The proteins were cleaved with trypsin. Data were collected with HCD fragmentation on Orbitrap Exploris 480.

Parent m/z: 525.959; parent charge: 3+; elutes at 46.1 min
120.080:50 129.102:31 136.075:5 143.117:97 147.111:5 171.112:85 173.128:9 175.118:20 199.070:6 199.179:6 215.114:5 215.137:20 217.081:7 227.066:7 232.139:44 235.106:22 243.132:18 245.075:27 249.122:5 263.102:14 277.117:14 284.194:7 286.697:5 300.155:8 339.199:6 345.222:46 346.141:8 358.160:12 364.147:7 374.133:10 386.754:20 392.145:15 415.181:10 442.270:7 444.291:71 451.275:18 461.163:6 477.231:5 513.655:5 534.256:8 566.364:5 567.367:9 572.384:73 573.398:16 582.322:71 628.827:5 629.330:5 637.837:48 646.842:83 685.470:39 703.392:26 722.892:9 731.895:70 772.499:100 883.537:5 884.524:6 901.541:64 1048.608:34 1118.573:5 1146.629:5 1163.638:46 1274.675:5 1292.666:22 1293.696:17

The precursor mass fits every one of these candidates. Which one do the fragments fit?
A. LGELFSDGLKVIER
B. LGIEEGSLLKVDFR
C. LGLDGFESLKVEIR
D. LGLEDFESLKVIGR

D, that is, LGLEDFESLKVIGR. The matched b and y ions number 7 for A, 9 for B, 7 for C and 19 for D.

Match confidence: 99%
Assigned peaks:
F immonium 120.080
a2 143.117
b2 171.112
y1 175.118
internal ES-H2O 199.070
y2-NH3 215.114
internal LE-CO 215.137
internal ES 217.081
internal ED-H2O 227.066
y2 232.139
internal DF-CO 235.106
internal LE 243.132
internal ED 245.075
internal FE-CO 249.122
internal DF 263.102
internal FE 277.117
b3 284.194
y5(2+) 286.697
internal GLE 300.155
y3 345.222
internal FES-H2O 346.141
internal LED 358.160
internal FES 364.147
internal EDF-H2O 374.133
y7(2+) 386.754
internal EDF 392.145
internal GLED 415.181
y8-H2O(2+) 442.270
y4 444.291
y8(2+) 451.275
internal FESL 477.231
y5 572.384
y10(2+) 582.322
y11-H2O(2+) 637.837
y11(2+) 646.842
y6 685.470
y13-H2O(2+) 722.892
y13(2+) 731.895
y7 772.499
y8-H2O 883.537
y8 901.541
y9 1048.608
y10 1163.638
y11-H2O 1274.675
y11 1292.666